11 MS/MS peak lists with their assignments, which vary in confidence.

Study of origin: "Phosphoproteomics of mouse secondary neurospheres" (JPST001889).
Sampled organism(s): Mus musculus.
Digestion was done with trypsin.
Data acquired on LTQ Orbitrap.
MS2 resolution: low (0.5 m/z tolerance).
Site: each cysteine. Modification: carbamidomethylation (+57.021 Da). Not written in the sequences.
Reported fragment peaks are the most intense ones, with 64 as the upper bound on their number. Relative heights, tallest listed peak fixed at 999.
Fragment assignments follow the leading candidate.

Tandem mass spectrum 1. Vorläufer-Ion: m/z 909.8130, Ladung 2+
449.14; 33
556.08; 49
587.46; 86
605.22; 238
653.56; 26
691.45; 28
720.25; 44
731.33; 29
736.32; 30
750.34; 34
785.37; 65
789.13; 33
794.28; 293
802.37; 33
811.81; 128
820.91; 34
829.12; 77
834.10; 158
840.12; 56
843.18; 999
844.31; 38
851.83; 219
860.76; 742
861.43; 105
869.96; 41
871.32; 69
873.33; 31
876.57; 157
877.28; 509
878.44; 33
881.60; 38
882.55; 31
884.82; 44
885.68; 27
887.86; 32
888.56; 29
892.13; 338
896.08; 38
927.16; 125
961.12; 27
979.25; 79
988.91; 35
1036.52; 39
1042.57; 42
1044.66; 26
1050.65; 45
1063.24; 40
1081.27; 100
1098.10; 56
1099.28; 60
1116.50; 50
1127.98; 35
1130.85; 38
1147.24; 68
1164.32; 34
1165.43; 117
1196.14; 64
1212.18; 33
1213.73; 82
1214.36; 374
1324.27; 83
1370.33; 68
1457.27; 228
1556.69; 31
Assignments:
mz,ion
840.12,y6
927.16,y7 +S
1099.28,y9 +GD
1214.36,y10 +D
1370.33,y12 +GV
1457.27,y13 +S
449.14,b4
605.22,b6 +GV
720.25,b7 +D
892.13,b9 +GD
979.25,b10 +S
1165.43,b11 +W
556.08,y5-H3PO4
829.12,y7-H3PO4
1081.27,y9-H2O
1196.14,y10-H2O
860.76,parent-H3PO4++
Peptide call: FTLSGVDGDSWS[Phospho]S[Phospho]GED 0.99
Precursor error: +2.4 ppm
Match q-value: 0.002
Protein match: Nestin (Nes, Q6P5H2)
Precursor neutral mass: 1817.611 Da
Order not fixed by the main ion series: F1-L3, G5-V6, G8-D9, S12-D16

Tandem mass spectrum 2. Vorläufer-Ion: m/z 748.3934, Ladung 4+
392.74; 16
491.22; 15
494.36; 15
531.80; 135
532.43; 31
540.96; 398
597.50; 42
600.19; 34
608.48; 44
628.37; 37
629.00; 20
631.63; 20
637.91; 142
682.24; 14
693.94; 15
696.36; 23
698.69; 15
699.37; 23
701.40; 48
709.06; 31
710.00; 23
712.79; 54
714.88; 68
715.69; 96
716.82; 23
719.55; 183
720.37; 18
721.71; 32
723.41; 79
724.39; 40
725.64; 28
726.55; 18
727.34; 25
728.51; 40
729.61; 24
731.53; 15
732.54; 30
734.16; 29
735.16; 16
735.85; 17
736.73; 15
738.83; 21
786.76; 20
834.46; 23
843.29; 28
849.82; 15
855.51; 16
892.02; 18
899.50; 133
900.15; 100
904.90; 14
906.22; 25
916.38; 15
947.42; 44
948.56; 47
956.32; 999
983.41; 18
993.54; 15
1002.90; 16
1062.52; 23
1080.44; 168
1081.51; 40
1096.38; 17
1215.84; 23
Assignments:
mz,ion
701.40,y6
1080.44,y9 +PTT[Phospho]
540.96,y9++
1215.84,b11
608.48,b11++
899.50,b16++
956.32,b17++ +L
637.91,b17+++
1062.52,y9-H2O
531.80,y9-H2O++
1081.51,y9 M+1
Peptide call: KPLPDHVSIVEPKDEILPTT[Phospho]PISEQK 0.90; KPLPDHVSIVEPKDEILPT[Phospho]TPISEQK 0.05
Positional isomers that this scan does not fully resolve.
Precursor error: +1.1 ppm
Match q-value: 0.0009
Protein match: Small ribosomal subunit protein uS3 (Rps3, P62908)
Precursor neutral mass: 2989.544 Da
Order not fixed by the main ion series: K1-E11, P12-I16, P18-T20, P21-K26

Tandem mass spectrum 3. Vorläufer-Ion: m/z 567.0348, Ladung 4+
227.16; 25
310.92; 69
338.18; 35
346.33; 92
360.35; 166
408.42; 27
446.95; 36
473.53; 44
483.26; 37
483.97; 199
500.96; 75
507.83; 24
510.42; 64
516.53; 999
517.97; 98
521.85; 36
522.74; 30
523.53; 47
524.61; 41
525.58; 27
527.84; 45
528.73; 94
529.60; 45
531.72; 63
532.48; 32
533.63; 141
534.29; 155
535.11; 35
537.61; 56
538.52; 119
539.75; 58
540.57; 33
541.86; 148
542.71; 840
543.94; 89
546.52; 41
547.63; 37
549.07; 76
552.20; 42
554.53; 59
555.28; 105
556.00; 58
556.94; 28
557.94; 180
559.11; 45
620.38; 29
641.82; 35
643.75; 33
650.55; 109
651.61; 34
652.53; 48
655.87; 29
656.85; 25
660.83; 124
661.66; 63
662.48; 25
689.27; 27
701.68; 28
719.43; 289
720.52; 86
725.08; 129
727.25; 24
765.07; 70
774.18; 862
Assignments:
mz,ion
660.83,y11++
774.18,y13++ +PE
516.53,y13+++
620.38,b6
719.43,b7 +V
360.35,b7++
650.55,b12++
725.08,y13-H3PO4++ or y12++
542.71,parent-H3PO4++++
720.52,b7 M+1
Peptide call: APKPEPVPEPKEPS[Phospho]PEKNSK 0.55; APKPEPVPEPKEPSPEKNS[Phospho]K 0.35
Positional isomers that this scan does not fully resolve.
Protein match: Serine/arginine repetitive matrix protein 1 (Srrm1, Q52KI8)
Precursor neutral mass: 2264.110 Da

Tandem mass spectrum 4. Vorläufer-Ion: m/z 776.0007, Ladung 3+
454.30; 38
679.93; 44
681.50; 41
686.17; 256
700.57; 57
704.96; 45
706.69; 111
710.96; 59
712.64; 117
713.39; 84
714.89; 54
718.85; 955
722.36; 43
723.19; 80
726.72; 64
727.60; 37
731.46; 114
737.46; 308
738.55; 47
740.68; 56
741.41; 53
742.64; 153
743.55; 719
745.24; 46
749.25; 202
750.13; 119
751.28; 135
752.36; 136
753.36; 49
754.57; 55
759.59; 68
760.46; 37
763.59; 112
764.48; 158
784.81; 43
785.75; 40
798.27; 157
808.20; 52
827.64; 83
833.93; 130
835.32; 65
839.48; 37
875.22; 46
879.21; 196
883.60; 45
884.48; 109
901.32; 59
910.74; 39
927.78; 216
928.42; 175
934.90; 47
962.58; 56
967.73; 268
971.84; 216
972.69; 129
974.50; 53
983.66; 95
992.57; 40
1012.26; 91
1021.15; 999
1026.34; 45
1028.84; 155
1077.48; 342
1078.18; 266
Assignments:
mz,ion
714.89,y12++
798.27,y13++ +S[Phospho]
833.93,y14++ +A
992.57,y17++ +EST
1021.15,y18++ +G
1077.48,y19++ +L
718.85,y19+++
742.64,y20+++ +A
731.46,b8
784.81,y14-H3PO4++
454.30,b5-H2O
927.78,y16++ or b18-H3PO4++
743.55,parent-H3PO4+++
Peptide call: TALGESTAS[Phospho]LDS[Phospho]TTRDEGVQK 0.40; TALGESTAS[Phospho]LDSTT[Phospho]RDEGVQK 0.25; TALGESTAS[Phospho]LDST[Phospho]TRDEGVQK 0.15; TALGESTASLDS[Phospho]TT[Phospho]RDEGVQK 0.05
Positional isomers that this scan does not fully resolve.
Protein match: Cadherin EGF LAG seven-pass G-type receptor 1 (Celsr1, O35161)
Precursor neutral mass: 2324.980 Da

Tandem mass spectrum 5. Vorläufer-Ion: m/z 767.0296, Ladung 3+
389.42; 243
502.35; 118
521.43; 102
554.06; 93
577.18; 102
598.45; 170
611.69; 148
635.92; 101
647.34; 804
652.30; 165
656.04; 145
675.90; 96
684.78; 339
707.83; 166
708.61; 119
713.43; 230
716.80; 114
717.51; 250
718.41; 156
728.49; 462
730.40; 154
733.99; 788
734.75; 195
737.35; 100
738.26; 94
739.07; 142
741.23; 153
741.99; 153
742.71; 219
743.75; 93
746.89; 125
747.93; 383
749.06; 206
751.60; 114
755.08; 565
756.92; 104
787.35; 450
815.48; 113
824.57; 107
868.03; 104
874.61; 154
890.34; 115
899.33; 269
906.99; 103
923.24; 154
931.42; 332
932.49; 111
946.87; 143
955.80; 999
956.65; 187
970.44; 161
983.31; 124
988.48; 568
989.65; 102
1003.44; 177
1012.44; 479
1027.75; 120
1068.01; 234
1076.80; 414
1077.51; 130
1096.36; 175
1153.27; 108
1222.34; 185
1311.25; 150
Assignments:
mz,ion
502.35,y4
730.40,y6 +DI
787.35,y7 +G
931.42,y9 +GS
988.48,y10 +G
716.80,y15++
824.57,y17++ +SE
652.30,b6
983.31,b9 +SED
1096.36,b10 +L
577.18,b11++ +G
684.78,b14++ +SAG
713.43,b15++ +G
756.92,b16++ +S
899.33,b19++ +GDI
955.80,b20++ +I
1012.44,b21++ +L
1076.80,b22++ +E
970.44,y10-H2O
611.69,b12-H2O++
647.34,b13-H2O++
635.92,b14-H3PO4++
675.90,b14-H2O++
747.93,b16-H2O++
890.34,b19-H2O++
906.99,b20-H3PO4++
946.87,b20-H2O++
1003.44,b21-H2O++
1068.01,b22-H2O++
733.99,parent-H3PO4+++
932.49,y9 M+1
989.65,y10 M+1
Peptide call: LNS[Phospho]GSLSEDLGSAGGSGDIILEK 0.60; LNSGS[Phospho]LSEDLGSAGGSGDIILEK 0.25; LNSGSLS[Phospho]EDLGSAGGSGDIILEK 0.10
Positional isomers that this scan does not fully resolve.
Protein match: Histone-lysine N-methyltransferase EHMT2 (Ehmt2, Q9Z148)
Precursor neutral mass: 2298.067 Da

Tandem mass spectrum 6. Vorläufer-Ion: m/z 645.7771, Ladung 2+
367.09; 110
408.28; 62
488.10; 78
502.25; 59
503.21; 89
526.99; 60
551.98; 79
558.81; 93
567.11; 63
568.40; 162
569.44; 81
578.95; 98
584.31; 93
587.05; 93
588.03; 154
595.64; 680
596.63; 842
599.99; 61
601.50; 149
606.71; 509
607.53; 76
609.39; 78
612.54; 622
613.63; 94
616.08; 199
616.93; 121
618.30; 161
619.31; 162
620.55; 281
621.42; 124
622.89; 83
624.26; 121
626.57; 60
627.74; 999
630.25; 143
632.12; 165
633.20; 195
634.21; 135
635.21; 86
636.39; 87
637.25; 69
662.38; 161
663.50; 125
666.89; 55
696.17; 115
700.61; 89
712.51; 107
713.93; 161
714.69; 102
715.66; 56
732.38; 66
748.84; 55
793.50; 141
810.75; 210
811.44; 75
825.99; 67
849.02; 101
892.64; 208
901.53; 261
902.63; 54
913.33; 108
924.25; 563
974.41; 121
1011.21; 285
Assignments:
mz,ion
367.09,y4
696.17,b7
811.44,b8 +D
924.25,b9 +L
1011.21,b10 +S
913.33,b10-H3PO4
596.63,parent-H3PO4++
Peptide call: GLSAS[Phospho]TVDLSSSS 0.45; GLS[Phospho]ASTVDLSSSS 0.30; GLSAST[Phospho]VDLSSSS 0.15
Positional isomers that this scan does not fully resolve.
Protein match: Kinesin light chain 4 (Klc4, Q9DBS5)
Precursor neutral mass: 1289.540 Da

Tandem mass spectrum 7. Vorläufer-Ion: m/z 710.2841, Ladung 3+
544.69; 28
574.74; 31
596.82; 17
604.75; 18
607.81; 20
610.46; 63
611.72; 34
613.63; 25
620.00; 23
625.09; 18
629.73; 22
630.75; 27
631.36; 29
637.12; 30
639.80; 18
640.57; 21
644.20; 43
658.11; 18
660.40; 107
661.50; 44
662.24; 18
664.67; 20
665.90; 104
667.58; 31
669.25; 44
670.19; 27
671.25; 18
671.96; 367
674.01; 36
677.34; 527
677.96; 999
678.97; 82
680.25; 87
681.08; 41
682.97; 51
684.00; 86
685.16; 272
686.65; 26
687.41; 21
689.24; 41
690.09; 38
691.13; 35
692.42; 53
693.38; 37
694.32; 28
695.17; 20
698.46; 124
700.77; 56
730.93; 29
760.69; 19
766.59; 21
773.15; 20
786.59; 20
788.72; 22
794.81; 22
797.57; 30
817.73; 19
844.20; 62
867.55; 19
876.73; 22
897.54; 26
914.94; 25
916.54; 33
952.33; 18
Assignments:
mz,ion
685.16,y6
674.01,b12-H3PO4++
730.93,b13-H3PO4++
794.81,b14-H3PO4++
677.96,parent-H3PO4+++
Peptide call: ANDHGYDNFRSS[Phospho]NKYSSS 0.40; ANDHGYDNFRS[Phospho]SNKYSSS 0.40; ANDHGYDNFRSSNKYSS[Phospho]S 0.05; ANDHGYDNFRSSNKYS[Phospho]SS 0.05
Positional isomers that this scan does not fully resolve.
Precursor neutral mass: 2127.830 Da

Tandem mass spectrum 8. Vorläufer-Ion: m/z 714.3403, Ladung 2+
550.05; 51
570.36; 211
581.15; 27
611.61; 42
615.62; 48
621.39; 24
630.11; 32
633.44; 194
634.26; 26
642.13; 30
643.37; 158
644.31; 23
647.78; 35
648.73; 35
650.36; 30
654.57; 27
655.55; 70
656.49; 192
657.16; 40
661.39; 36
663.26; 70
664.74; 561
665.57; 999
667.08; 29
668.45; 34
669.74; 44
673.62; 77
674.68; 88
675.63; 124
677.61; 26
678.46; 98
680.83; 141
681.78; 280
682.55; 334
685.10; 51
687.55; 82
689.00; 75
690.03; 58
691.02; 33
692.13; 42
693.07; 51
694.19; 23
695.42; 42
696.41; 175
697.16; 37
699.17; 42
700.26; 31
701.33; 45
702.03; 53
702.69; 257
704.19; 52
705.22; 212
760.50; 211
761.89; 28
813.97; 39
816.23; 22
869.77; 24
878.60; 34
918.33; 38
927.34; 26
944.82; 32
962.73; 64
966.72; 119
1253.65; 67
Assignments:
mz,ion
760.50,y6
668.45,b6
878.60,b8 +PL
1253.65,b11 +M[Oxidation]LD
570.36,b6-H3PO4
650.36,b6-H2O
665.57,parent-H3PO4++
705.22,parent-H2O++
Peptide call: VSGRTS[Phospho]PLM[Oxidation]LDR 0.80; VSGRT[Phospho]SPLM[Oxidation]LDR 0.10
Positional isomers that this scan does not fully resolve.
Protein match: Serine/arginine repetitive matrix protein 2 (Srrm2, Q8BTI8)
Precursor neutral mass: 1426.666 Da

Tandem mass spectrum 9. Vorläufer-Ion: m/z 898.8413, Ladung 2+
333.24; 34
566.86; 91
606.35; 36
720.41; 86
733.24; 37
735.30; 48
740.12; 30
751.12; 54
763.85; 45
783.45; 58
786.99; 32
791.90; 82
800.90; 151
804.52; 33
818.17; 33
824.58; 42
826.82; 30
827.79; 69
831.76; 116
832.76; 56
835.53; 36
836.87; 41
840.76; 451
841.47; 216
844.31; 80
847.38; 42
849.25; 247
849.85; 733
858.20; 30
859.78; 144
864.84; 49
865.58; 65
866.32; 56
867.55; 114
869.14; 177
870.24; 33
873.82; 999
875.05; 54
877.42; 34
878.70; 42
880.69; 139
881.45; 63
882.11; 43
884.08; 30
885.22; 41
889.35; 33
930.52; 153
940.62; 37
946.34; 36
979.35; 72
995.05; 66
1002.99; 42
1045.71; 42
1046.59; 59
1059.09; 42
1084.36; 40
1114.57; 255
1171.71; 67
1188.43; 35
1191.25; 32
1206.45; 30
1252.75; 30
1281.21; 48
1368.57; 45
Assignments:
mz,ion
333.24,y3 +SAR
606.35,y5 +LC
720.41,y6 +N
930.52,y8 +PL
1114.57,y10 +PS
1368.57,y12 +SS[Phospho]
849.25,b7-H2O
866.32,b8-H3PO4
946.34,b8-H2O
979.35,b9-H3PO4
1206.45,b11-H3PO4
849.85,parent-H3PO4++
Peptide call: S[Phospho]CTSS[Phospho]PSPLNLCSAR 0.75; S[Phospho]CTS[Phospho]SPSPLNLCSAR 0.15
Positional isomers that this scan does not fully resolve.
Protein match: Zinc finger E-box-binding homeobox 1 (Zeb1, Q64318)
Precursor neutral mass: 1795.668 Da

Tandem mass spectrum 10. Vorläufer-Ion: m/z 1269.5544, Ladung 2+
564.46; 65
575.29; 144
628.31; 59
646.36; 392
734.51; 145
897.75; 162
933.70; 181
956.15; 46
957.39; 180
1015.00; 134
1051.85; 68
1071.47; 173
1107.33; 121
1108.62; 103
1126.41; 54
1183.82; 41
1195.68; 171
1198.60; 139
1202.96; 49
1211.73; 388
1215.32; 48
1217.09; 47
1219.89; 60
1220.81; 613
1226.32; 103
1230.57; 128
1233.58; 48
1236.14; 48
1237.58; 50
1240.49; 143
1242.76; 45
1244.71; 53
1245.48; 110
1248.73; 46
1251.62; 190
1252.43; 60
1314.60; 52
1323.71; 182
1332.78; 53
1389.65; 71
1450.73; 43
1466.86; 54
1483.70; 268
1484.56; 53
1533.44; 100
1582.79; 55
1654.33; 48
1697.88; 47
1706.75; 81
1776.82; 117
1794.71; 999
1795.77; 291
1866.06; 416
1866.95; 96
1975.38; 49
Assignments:
mz,ion
564.46,y5
734.51,y7 +GI
1108.62,y11
1195.68,y12 +S
1323.71,y14 +GA
1483.70,y15 +C
1582.79,y16 +V
1697.88,y17 +D
1794.71,y18 +P
1866.06,y19 +A
933.70,y19++
1015.00,y20++ +Y
1071.47,y21++ +L
1107.33,y22++ +A
1248.73,y13-H2O
1466.86,y15-NH3
575.29,b6-H3PO4
646.36,b7-H3PO4
1332.78,b14-H3PO4
1389.65,b15-H3PO4
1706.75,b18-H3PO4
1776.82,a18 or y18-H2O
1220.81,parent-H3PO4++
1484.56,y15 M+1
1795.77,y18 M+1
1866.95,y19 M+1
Peptide call: S[Phospho]TGALYAPDVCGASGPGYGISQSSR 0.80; ST[Phospho]GALYAPDVCGASGPGYGISQSSR 0.20
Positional isomers that this scan does not fully resolve.
Protein match: Clasp2 protein (Clasp2, B9EJA4)
Precursor neutral mass: 2537.094 Da

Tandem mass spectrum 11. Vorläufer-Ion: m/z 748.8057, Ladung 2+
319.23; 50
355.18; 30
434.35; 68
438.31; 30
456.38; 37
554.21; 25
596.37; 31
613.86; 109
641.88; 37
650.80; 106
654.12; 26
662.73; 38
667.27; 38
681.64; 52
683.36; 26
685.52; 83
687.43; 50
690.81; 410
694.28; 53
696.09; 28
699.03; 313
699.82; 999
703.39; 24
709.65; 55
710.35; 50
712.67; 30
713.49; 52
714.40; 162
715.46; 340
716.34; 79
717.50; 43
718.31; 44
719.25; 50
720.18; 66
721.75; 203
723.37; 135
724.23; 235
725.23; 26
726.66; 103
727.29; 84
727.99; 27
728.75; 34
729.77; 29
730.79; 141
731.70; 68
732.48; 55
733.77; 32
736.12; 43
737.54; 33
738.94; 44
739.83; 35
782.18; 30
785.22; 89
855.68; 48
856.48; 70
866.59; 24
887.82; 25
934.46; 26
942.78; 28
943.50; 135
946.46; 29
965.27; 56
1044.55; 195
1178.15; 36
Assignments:
mz,ion
319.23,y3 +GSR
434.35,y4 +D
714.40,y6 +S[Phospho]I
856.48,y8 +AA
943.50,y9 +S
1044.55,y10 +T
687.43,y7-H3PO4
613.86,y12-H3PO4++
355.18,b4-H3PO4
456.38,b5-H3PO4
685.52,b8-H3PO4
699.82,parent-H3PO4++
Peptide call: TAS[Phospho]LTSAAS[Phospho]IDGSR 0.75; T[Phospho]ASLTSAAS[Phospho]IDGSR 0.20
Positional isomers that this scan does not fully resolve.
Protein match: Protein NDRG2 (Ndrg2, Q9QYG0)
Precursor neutral mass: 1495.597 Da